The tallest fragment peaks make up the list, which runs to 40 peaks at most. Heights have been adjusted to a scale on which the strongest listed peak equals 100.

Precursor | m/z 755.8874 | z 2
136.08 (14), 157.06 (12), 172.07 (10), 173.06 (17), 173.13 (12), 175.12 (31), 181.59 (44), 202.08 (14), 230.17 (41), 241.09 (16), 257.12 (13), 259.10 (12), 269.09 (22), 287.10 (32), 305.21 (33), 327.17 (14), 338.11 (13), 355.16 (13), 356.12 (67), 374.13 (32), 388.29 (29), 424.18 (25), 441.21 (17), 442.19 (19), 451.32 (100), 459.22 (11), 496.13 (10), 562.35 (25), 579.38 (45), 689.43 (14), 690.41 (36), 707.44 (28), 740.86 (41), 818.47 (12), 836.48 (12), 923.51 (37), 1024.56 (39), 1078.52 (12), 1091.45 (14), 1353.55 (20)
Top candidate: DGNSLTSEQQK(+304.21)
Match probability: 99%
PTMs: a TMTpro tag on K11 | Calculated monoisotopic mass: 1509.7596 Da | Precursor error: +0.5 ppm | Explained intensity: 59% | Backbone bonds with an ion: 9 of 10 | Taxon: Mus musculus | Stretches of unproven order: D1-G2
Peak annotations: GN internal = 172.07, b2 = 173.06, NS internal = 202.08, QQ internal = 257.12, a3 = 259.10, b3-H2O = 269.09, b3 = 287.10, cleaved tag = 305.21, b4-H2O = 356.12, b4 = 374.13, y1 = 451.32, y2-NH3 = 562.35, y2 = 579.38, y3-H2O = 689.43, y3-NH3 = 690.41, y3 = 707.44, y4-H2O = 818.47, y4 = 836.48, y5 = 923.51, y6 = 1024.56

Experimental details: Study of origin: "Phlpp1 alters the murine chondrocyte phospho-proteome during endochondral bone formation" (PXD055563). Sample from Mus musculus. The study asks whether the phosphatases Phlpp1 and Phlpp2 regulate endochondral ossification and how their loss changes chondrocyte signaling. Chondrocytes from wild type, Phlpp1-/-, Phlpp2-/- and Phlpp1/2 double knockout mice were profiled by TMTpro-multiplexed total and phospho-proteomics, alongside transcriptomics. Sample conditions: material: chondrocytes; extract: total protein (unenriched); fraction: 08. The peptides result from digestion with trypsin. The experiment used Orbitrap Fusion Lumos as its mass spectrometer.